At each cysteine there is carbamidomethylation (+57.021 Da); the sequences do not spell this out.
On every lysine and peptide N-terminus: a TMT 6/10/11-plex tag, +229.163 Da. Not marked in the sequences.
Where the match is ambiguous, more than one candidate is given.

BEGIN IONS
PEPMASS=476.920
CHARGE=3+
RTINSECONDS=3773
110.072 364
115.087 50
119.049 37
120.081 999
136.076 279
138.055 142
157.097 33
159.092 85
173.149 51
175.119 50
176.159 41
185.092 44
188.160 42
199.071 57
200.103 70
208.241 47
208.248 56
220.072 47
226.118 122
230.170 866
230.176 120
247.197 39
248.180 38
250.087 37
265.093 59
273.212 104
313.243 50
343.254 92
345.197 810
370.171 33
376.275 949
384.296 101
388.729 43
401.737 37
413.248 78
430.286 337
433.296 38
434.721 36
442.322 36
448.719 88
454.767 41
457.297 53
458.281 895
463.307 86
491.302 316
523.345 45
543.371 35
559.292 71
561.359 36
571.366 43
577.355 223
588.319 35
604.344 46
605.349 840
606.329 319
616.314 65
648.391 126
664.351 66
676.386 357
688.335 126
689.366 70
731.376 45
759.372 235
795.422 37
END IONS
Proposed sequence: DIFAM[+15.9949]DDK
Confidence in the match: 0.99
Modified residues: oxidation on M5; Calculated mass: 1427.7372 Da; Source protein: Succinate--CoA ligase [GDP-forming] subunit beta, mitochondrial (SUCLG2, Q96I99); Species: Homo sapiens; Order not shown by the fragments: none
Assignments: y1+ 376.28 | y2+ 491.30 | y3+ 606.33 | b1+ 345.20 | b2+ 458.28 | b3+ 605.35 | b4+ 676.39 | y3-H2O+ 588.32 | y4-CH4SO+ 689.37 | a2+ 430.29 | a3+ 577.36 | a4+ 648.39 | imm F 120.08 | intact tag 230.17

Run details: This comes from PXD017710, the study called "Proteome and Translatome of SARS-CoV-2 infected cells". The sample comes from Homo sapiens. Sample details: run type: fraction series; material: cells; fraction: 3. Digestion was done with trypsin. The peptide ions were fragmented by HCD; the mass spectrometer was Q Exactive HF.